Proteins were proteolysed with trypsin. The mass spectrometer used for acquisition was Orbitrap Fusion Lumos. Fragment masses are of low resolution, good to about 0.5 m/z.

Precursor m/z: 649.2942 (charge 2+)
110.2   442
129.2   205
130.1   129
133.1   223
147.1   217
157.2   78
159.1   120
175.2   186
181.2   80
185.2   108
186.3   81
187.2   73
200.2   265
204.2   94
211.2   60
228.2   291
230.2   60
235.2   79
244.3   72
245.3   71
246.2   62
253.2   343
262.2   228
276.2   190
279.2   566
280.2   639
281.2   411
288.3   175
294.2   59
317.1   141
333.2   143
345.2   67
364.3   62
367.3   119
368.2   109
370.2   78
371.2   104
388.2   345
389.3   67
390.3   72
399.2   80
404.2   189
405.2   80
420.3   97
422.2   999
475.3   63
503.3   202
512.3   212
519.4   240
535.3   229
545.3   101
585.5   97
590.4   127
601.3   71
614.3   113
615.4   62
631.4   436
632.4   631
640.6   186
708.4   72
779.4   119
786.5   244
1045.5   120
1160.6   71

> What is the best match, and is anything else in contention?
HDSGDPVAWGEK
P(correct): 99%

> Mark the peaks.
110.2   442 none
129.2   205 y(1)-H2O
130.1   129 none
133.1   223 none
147.1   217 y(1)
157.2   78 none
159.1   120 imm W
175.2   186 none
181.2   80 none
185.2   108 none
186.3   81 none
187.2   73 none
200.2   265 none
204.2   94 none
211.2   60 none
228.2   291 none
230.2   60 none
235.2   79 b(2)-H2O
244.3   72 none
245.3   71 none
246.2   62 none
253.2   343 b(2)
262.2   228 none
276.2   190 y(2)
279.2   566 none
280.2   639 none
281.2   411 none
288.3   175 none
294.2   59 none
317.1   141 none
333.2   143 y(3)
345.2   67 y(6)++
364.3   62 none
367.3   119 none
368.2   109 none
370.2   78 none
371.2   104 none
388.2   345 none
389.3   67 none
390.3   72 b(8)++
399.2   80 none
404.2   189 none
405.2   80 none
420.3   97 none
422.2   999 none
475.3   63 none
503.3   202 none
512.3   212 b(5)
519.4   240 y(4)
535.3   229 none
545.3   101 none
585.5   97 none
590.4   127 y(5)
601.3   71 none
614.3   113 none
615.4   62 none
631.4   436 none
632.4   631 none
640.6   186 precursor-H2O++
708.4   72 b(7)
779.4   119 b(8)
786.5   244 y(7)
1045.5   120 y(10)
1160.6   71 y(11)